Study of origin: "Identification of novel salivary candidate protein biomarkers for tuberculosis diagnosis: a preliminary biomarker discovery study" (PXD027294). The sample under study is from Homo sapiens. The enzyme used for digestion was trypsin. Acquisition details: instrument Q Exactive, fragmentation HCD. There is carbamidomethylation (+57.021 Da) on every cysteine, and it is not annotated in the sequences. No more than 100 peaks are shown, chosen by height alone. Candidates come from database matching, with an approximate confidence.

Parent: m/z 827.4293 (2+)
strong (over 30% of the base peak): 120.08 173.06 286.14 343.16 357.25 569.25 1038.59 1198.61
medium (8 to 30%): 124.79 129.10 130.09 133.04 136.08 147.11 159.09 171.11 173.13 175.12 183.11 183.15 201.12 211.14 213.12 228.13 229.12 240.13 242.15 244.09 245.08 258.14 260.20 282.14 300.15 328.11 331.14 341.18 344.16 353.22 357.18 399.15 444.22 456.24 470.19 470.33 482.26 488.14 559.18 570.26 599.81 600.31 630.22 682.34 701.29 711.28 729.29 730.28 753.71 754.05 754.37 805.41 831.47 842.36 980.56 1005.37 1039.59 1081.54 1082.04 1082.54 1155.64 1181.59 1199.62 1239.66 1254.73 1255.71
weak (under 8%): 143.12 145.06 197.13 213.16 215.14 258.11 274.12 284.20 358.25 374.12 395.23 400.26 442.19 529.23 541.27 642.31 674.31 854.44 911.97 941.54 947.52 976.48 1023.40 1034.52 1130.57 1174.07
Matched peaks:
y1 +K 147.11
y2 +I 260.20
y3 +P 357.25
y4 +I 470.33
y10 1038.59
y11 +C 1198.61
y11(2+) 599.81
b1 +(carb)-E 173.06
b2 +L 286.14
b3 +G 343.16
b4 +I 456.24
y1-H2O 129.10
y1-NH3 130.09
y11-NH3 1181.59
a1 145.06
a2 258.14
internal-AAV 242.15
internal-DAA 258.11
internal-LGI 284.20
internal-PDD 328.11
internal-GIC 331.14
internal-DAAV 357.18
internal-PDDA 399.15
internal-LGIC 444.22
internal-PDDAA 470.19
internal-CPDD 488.14
internal-PDDAAV 569.25
immonium C(cam) 133.04
b3 13C 344.16
y3 13C 358.25
internal-PDDAAV 13C 570.26
y11(2+) 13C 600.31
y10 13C 1039.59
y11 13C 1199.62
Sequences that fit:
1) (carb)-ELGICPDDAAVIPIK - probable, 90%
Mods: carbamylation on the N-terminus
Bonds covered: 9 of 14
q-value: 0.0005
Protein match: Prolactin-inducible protein (PIP, P12273)
Neutral mass: 1652.844 Da
Order not shown by the fragments: P6-V11